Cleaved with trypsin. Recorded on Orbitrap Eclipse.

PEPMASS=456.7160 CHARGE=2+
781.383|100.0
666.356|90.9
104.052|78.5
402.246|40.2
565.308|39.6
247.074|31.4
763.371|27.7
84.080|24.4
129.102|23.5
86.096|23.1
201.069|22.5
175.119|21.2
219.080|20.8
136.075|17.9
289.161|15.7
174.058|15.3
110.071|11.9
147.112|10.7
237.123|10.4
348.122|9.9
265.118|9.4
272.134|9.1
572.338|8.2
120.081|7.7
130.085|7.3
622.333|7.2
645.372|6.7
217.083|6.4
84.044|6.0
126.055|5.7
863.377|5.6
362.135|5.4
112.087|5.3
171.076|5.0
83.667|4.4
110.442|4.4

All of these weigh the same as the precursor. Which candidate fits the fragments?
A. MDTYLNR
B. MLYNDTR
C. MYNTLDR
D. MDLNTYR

A; MDTYLNR. b and y ions matched: 8 for A, 2 for B, 2 for C and 4 for D.

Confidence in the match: 0.99
Marked peaks: {"y6": 781.383, "y5": 666.356, "imm M": 104.052, "y3": 402.246, "y4": 565.308, "b2": 247.074, "y6-H2O": 763.371, "imm L/I": 86.096, "y1": 175.119, "a2": 219.080, "imm Y": 136.075, "y2": 289.161, "TY-CO internal": 237.123, "b3": 348.122, "TY internal": 265.118, "y2-NH3": 272.134, "DT internal": 217.083, "imm R-NH3": 112.087}